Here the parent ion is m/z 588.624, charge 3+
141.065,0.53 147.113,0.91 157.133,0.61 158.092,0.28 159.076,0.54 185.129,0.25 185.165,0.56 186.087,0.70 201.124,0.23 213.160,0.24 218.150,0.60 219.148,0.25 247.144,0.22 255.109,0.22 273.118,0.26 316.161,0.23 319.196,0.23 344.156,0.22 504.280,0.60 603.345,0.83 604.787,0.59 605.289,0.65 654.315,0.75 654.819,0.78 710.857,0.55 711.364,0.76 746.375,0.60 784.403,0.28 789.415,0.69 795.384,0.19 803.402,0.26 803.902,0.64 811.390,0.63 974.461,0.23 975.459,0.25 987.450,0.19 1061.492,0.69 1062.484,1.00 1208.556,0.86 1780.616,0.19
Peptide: GTNAIVFSYGEVNATAK, carrying a sodium ion in place of a proton (+21.982 Da) at an undetermined site
Confidence in the match: 90%
Organism: Bdellovibrio bacteriovorus
Precursor neutral mass: 1762.850 Da
Matched peaks:
141.065 → b2-H2O
147.113 → y1
157.133 → AI-CO internal
158.092 → NA-CO internal
159.076 → b2
185.129 → AI internal
185.165 → IV-CO internal
186.087 → NA internal
201.124 → y2-NH3
213.160 → IV internal
218.150 → y2
219.148 → VF-CO internal
247.144 → VF internal
255.109 → b3-H2O
273.118 → b3
316.161 → a4
319.196 → y3
344.156 → b4
504.280 → y5
603.345 → y6
654.315 → y12 2+
654.819 → y12 2+ iso1
710.857 → y13 2+
711.364 → y13 2+ iso1
746.375 → y14 2+
803.402 → y15 2+
811.390 → y8
974.461 → y9
975.459 → y9 iso1
1061.492 → y10
1208.556 → y11

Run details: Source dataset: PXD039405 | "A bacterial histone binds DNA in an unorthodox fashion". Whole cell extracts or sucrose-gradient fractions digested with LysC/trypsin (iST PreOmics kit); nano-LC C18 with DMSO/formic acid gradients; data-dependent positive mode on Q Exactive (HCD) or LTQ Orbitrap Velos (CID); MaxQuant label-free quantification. Sample conditions: organism: Bdellovibrio bacteriovorus; material: cells; extract: whole cell extract; method: Q Exactive, HCD, 120 min gradient. enzyme=trypsin. Fragment ions were generated by HCD.